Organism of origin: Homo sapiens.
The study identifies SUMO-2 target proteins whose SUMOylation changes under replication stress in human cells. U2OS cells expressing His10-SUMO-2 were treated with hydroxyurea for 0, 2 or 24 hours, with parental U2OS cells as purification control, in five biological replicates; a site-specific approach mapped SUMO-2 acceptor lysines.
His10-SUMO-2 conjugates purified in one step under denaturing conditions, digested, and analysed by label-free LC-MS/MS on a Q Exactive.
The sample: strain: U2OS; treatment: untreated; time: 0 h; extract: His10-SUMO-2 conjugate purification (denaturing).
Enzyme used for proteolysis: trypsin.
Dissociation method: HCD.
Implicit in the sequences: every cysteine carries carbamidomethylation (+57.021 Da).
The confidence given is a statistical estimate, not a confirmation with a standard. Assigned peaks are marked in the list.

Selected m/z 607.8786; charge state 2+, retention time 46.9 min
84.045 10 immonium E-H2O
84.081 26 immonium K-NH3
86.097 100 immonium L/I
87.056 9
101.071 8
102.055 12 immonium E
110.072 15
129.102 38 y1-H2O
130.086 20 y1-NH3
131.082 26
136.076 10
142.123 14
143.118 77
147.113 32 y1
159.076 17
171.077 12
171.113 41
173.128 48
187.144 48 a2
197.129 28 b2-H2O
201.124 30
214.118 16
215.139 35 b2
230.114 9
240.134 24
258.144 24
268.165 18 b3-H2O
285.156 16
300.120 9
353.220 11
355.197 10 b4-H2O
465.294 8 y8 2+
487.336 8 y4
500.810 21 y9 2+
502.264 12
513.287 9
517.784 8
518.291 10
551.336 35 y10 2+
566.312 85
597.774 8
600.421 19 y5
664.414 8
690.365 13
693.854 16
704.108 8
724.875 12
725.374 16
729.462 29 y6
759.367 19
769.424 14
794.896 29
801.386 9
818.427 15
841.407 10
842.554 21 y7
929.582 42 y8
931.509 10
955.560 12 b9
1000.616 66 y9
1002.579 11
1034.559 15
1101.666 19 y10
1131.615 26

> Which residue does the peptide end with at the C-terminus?
That is lysine (K).

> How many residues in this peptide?
Residues: 11.

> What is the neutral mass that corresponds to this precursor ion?
1213.743 Da, obtained as 2 × (m/z − 1.00728).

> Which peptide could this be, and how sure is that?
ITASLEIRAIK
How sure: 0.99

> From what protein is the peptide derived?
Zinc finger protein 800 (ZNF800, Q2TB10), residues 552 to 562.

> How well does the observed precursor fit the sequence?
That is an error of +2.7 ppm, since the calculated m/z is 607.8770.

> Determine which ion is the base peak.
The peak at m/z 86.097 belongs to immonium L/I, i.e. the immonium ion of leucine or isoleucine.